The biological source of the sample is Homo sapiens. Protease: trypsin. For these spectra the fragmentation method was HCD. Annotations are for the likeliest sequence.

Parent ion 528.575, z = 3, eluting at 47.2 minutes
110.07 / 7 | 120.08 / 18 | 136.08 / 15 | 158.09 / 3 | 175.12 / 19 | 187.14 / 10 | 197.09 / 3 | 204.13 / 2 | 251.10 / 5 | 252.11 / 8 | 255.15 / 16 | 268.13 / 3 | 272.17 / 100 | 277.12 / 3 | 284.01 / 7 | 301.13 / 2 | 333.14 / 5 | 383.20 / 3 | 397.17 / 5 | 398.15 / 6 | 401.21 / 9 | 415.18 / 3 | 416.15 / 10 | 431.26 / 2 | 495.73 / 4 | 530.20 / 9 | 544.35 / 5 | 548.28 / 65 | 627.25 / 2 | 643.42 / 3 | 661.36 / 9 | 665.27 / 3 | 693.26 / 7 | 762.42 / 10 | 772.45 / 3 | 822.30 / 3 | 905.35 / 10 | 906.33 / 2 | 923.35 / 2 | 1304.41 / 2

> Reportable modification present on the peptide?
Yes: deamidation on Q6.

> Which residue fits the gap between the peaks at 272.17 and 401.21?
The match is glutamate (E): gap 129.04, residue mass 129.04.

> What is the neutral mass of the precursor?
1582.703 Da, found by subtracting 1.00728 from the m/z and multiplying the difference by 3.

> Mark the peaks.
110.07 immonium H; 120.08 immonium F; 136.08 immonium Y; 158.09 y1-NH3; 175.12 y1; 251.10 a2; 252.11 int(HN); 255.15 y2-NH3; 272.17 y2; 277.12 int(FE); 301.13 int(YH); 383.20 y3-H2O; 398.15 b3-H2O; 401.21 y3; 416.15 b3; 530.20 b4; 548.28 y4; 661.36 y5; 665.27 a5; 693.26 b5; 762.42 y6; 822.30 b6; 905.35 b7-H2O; 923.35 b7

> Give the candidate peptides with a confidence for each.
DYHNYQ[Deamidated]TLFEPR [very strong]

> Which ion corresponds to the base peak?
The ion y2 accounts for m/z 272.17: the last 2 residues (PR), charge 1+.

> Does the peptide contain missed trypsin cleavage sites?
Zero.

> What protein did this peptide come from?
FMR1-interacting protein NUFIP1 (NUFIP1, Q9UHK0), residues 437 to 448.